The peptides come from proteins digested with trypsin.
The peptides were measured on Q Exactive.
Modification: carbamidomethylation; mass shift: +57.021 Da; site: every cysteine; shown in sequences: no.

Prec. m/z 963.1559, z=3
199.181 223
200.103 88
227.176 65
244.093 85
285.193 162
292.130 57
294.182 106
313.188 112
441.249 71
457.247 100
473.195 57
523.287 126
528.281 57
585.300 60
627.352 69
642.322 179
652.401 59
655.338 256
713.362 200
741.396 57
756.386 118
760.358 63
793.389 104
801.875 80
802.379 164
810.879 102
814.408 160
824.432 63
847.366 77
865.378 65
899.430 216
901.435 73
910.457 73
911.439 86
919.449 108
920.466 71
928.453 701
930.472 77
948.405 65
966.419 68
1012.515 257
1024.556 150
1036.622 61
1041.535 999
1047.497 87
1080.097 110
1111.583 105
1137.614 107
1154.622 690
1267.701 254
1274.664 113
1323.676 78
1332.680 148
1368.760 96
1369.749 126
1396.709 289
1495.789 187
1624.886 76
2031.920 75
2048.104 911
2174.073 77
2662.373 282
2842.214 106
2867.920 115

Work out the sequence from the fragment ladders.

In neutral form, the 3+ precursor at m/z 963.1559 has a mass of 2886.446 Da.

y ions read from the C-terminal end; the starting point is water plus a proton (19.018):
y2 294.182: +275.164 = a mass that would fit F + K
y3 457.247: +163.065 = Y
y4 528.281: +71.034 = A
y5 642.322: +114.041 = N
y6 713.362: +71.040 = A
y7 814.408: +101.046 = T
y8 928.453: +114.045 = N
y9 1041.535: +113.082 = L/I
y10 1154.622: +113.087 = L/I
y11 1267.701: +113.079 = L/I
y12 1368.760: +101.059 = T
y14 1624.886: +256.126 = maybe Q + Q
Step from the final y ion to the whole peptide (MH+): 1262.57 = an unread stretch

b ions, from the N-terminus, starting at a proton (1.007):
b ion 200.103: +199.096 = a mass that would fit A + Q
b ion 313.188: +113.085 = L/I
b ion 441.249: +128.061 = Q
b ion 655.338: +214.089 = a mass that would fit D + V
b ion 756.386: +101.048 = T
b ion 919.449: +163.063 = Y
b ion 1047.497: +128.048 = Q

Across the two ladders, b 1047.497 to the complement of y 1624.886: 216.08 = a mass that would fit D + T, or E + S

Sequence with mass gaps: [gap 199.096]LQ[gap 214.089]TYQ[gap 216.08][gap 256.126]TLLLNTANAY[gap 275.164]. I and L are not distinguished.

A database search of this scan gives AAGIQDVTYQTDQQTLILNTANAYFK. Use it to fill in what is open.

199.096: AAG, 199.096 by calculation
214.089: DV, 214.095 by calculation
216.08: TD, 216.075 by calculation
256.126: QQ, 256.117 by calculation
275.164: FK, 275.163 by calculation
The whole peptide comes to 2886.440 Da, against 2886.446 measured.

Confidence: confident, 99%
Peak assignments:
- y2, 294.18
- y3, 457.25
- y4, 528.28
- y5, 642.32
- y6, 713.36
- y7, 814.41
- y8, 928.45
- y9, 1041.54
- y10, 1154.62
- y11, 1267.70
- y12, 1368.76
- y14, 1624.89
- b3, 200.10
- b4, 313.19
- b5, 441.25
- b7, 655.34
- b8, 756.39
- b9, 919.45
- b10, 1047.50
- y8-H2O, 910.46
- y8-NH3, 911.44
- y10-NH3, 1137.61
- b9-H2O, 901.44
- a4, 285.19
- internal-QD, 244.09
- internal-YQ, 292.13
- internal-QTDQ, 473.20
Probable second peptide in the scan: ILDNGTVQPLDVKVGDIVIFNDGYGVK (3+), giving b2 227.18, y5 523.29, y8 899.43, y9 1012.52, y10 1111.58, y13 1396.71, y19 2048.10, y25 2662.37